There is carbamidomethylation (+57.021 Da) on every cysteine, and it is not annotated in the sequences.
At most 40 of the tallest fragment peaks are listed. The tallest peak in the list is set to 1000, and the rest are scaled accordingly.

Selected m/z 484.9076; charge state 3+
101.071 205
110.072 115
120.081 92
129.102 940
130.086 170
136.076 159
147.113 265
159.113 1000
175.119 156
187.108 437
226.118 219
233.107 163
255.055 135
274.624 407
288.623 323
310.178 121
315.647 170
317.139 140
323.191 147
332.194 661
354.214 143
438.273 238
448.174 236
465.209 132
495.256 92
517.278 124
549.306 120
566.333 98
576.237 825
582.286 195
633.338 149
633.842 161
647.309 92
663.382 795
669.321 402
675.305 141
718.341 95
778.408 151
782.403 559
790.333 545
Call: CRMQVDPQKYK
Match confidence: 0.99
Explained intensity: 59% | Bonds covered: 9 of 10 | Measured neutral mass: 1451.701 Da
Identified fragments:
101.071 205 "Q immonium"
110.072 115 "?"
120.081 92 "?"
129.102 940 "y_1-H2O"
130.086 170 "y_1-NH3"
136.076 159 "Y immonium"
147.113 265 "y_1"
159.113 1000 "?"
175.119 156 "?"
187.108 437 "?"
226.118 219 "PQ internal"
233.107 163 "?"
255.055 135 "?"
274.624 407 "?"
288.623 323 "b_4(2+)"
310.178 121 "y_2"
315.647 170 "?"
317.139 140 "b_2"
323.191 147 "?"
332.194 661 "y_5(2+)"
354.214 143 "PQK internal"
438.273 238 "y_3"
448.174 236 "b_3"
465.209 132 "?"
495.256 92 "?"
517.278 124 "PQKY internal"
549.306 120 "y_4-NH3"
566.333 98 "y_4"
576.237 825 "b_4"
582.286 195 "?"
633.338 149 "?"
633.842 161 "?"
647.309 92 "a_5"
663.382 795 "y_5"
669.321 402 "?"
675.305 141 "b_5"
718.341 95 "?"
778.408 151 "y_6"
782.403 559 "?"
790.333 545 "b_6"

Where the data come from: The study covers Homo sapiens and Mus musculus. The digest was prepared with trypsin. Acquisition was done on Q Exactive.